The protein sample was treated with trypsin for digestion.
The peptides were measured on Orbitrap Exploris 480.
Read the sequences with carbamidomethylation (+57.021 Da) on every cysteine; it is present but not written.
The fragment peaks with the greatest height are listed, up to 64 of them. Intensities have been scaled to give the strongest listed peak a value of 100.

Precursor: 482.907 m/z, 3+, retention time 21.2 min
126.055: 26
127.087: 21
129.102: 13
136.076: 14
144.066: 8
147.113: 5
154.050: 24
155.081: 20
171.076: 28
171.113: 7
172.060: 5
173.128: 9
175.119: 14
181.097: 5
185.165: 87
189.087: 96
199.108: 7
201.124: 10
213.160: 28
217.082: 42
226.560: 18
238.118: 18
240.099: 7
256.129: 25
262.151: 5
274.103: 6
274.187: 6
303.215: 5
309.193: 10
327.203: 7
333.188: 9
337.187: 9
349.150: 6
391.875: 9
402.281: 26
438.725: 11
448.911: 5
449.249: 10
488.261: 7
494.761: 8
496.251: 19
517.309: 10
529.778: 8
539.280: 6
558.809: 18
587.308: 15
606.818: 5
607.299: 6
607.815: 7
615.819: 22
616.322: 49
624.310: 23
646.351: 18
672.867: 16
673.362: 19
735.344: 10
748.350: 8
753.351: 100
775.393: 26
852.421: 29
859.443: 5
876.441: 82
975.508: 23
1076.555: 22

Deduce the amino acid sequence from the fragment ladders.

The precursor ion at m/z 482.907 carries charge 3+, so its neutral mass is 1445.699 Da.

y ladder from the C-terminus, baseline water + proton = 19.018:
y1 147.113: +128.095 = K
y2 303.215: +156.102 = R
y3 402.281: +99.066 = V
y4 517.309: +115.028 = D
y5 646.351: +129.042 = E
y6 775.393: +129.042 = E
y7 876.441: +101.048 = T
y8 975.508: +99.067 = V
y9 1076.555: +101.047 = T
MH+ - last y ion: 370.15 = residues not identified by this step

From the N-terminus, the b series, with one proton (1.007) as its origin:
b2 217.082: +216.075 = tentatively D + T, or E + S, order unknown
b3 274.103: +57.021 = G

Across the two ladders, b 274.103 to the complement of y 1076.555: 97.06 = P

Combined: <216.075>GPTVTEEDVRK. These steps give only the mass of each gap.

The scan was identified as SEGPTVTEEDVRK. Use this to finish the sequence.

SE weighs 216.075, for the gap of 216.075.
The peptide's calculated mass is 1445.700 Da.

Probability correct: 99%
Fragment matches: 129.102 y(1)-H2O+; 147.113 y(1)+; 189.087 a(2)+; 217.082 b(2)+; 238.118 internal GPT-H2O; 256.129 internal GPT; 274.103 b(3)+; 303.215 y(2)+; 391.875 y(10)+++; 402.281 y(3)+; 438.725 y(7)++; 488.261 y(8)++; 517.309 y(4)+; 529.778 y(9)-H2O++; 587.308 y(10)++; 606.818 y(11)-H2O++; 615.819 y(11)++; 646.351 y(5)+; 775.393 y(6)+; 876.441 y(7)+; 975.508 y(8)+; 1076.555 y(9)+